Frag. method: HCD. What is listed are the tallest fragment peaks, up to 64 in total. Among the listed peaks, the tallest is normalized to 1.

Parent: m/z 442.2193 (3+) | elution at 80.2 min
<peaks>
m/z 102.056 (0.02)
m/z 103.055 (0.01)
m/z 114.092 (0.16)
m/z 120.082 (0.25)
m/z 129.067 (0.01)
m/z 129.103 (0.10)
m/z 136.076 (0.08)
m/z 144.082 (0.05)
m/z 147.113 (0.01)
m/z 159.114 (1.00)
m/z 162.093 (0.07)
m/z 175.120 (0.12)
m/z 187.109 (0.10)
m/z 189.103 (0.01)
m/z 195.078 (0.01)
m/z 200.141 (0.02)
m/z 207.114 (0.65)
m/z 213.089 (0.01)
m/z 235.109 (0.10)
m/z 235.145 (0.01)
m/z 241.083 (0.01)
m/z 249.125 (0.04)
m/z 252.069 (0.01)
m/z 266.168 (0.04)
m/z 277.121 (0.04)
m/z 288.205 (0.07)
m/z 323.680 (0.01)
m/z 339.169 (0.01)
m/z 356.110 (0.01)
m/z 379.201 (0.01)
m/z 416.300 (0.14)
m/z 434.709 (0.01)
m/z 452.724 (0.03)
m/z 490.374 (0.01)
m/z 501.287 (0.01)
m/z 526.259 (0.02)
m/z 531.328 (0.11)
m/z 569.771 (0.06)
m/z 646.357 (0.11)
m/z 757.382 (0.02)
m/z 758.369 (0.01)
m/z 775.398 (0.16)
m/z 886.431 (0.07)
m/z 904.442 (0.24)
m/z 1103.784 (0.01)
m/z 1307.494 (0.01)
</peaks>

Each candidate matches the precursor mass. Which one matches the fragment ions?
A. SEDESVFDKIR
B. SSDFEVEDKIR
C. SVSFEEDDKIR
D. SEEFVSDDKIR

The answer is C, SVSFEEDDKIR.

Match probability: 0.99
What each peak is: 102.056 [imm. E] | 120.082 [imm. F] | 159.114 [a2] | 175.120 [y1] | 187.109 [b2] | 200.141 [y3-NH3++] | 207.114 [internal SF-CO] | 235.109 [internal SF] | 249.125 [internal FE-CO] | 266.168 [y4++] | 277.121 [internal FE] | 288.205 [y2] | 323.680 [y5++] | 379.201 [y6-H2O++] | 416.300 [y3] | 452.724 [y7++] | 526.259 [y8++] | 531.328 [y4] | 569.771 [y9++] | 646.357 [y5] | 757.382 [y6-H2O] | 758.369 [y6-NH3] | 775.398 [y6] | 886.431 [y7-H2O] | 904.442 [y7]